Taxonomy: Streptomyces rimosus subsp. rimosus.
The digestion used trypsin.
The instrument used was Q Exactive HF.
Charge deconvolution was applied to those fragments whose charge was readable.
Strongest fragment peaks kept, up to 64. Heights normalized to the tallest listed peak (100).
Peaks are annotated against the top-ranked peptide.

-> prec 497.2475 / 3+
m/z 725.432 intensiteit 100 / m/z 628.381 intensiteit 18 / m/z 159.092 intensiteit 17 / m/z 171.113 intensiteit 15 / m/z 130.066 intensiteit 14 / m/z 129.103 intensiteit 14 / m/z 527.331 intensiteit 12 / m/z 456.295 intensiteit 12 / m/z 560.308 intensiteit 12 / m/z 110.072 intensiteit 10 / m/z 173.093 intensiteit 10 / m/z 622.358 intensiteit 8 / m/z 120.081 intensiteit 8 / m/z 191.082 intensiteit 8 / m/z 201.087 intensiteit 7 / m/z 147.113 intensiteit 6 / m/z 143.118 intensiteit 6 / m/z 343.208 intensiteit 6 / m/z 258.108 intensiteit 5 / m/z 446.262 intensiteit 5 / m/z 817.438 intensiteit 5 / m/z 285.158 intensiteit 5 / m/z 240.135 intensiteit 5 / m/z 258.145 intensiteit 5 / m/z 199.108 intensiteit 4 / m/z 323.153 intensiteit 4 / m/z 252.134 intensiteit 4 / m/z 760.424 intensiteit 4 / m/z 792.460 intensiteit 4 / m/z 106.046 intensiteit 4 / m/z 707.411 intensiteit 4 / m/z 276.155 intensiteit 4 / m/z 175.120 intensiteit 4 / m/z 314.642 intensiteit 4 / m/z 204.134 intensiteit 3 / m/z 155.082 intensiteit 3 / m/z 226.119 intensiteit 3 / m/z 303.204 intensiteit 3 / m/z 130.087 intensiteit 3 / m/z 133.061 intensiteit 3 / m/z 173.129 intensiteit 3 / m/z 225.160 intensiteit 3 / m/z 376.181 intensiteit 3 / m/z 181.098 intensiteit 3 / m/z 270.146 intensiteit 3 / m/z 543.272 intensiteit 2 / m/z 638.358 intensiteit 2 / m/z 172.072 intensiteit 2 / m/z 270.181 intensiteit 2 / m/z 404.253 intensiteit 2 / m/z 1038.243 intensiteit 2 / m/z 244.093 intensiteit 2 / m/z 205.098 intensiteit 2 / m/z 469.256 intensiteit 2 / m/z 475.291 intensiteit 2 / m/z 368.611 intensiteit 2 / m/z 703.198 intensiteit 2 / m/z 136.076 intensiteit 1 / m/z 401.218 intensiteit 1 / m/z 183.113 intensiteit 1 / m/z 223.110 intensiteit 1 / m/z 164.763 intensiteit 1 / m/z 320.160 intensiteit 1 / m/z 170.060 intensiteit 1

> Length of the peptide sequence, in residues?
13 amino acid residues.

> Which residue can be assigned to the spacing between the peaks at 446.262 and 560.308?
A gap of 114.046 fits asparagine (N), residue mass 114.043.

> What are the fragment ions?
  147.113 y1 +K
  276.155 y2 +E
  446.262 y4 +GL
  560.308 y5 +N
  760.424 y7 +SI
  817.438 y8 +G
  129.103 y1-18
  130.087 y1-17
  258.145 y2-18
  130.066 y2-17(2+)
  543.272 y5-17
  226.119 b2-18
  159.092 immonium W

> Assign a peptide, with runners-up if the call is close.
DKDQWGSINGLEK
Match confidence: 99%
Other contenders: none found

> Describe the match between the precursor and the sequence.
Error in ppm: -0.1 (calculated m/z 497.2476).

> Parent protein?
Superoxide dismutase (sodF1, A0ABY3Z643), residues 52 to 64.

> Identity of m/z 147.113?
The ion at m/z 147.113 is y1, corresponding to the last residue (K), charge 1+.

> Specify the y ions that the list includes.
y1, y2, y4, y5, y7 and y8.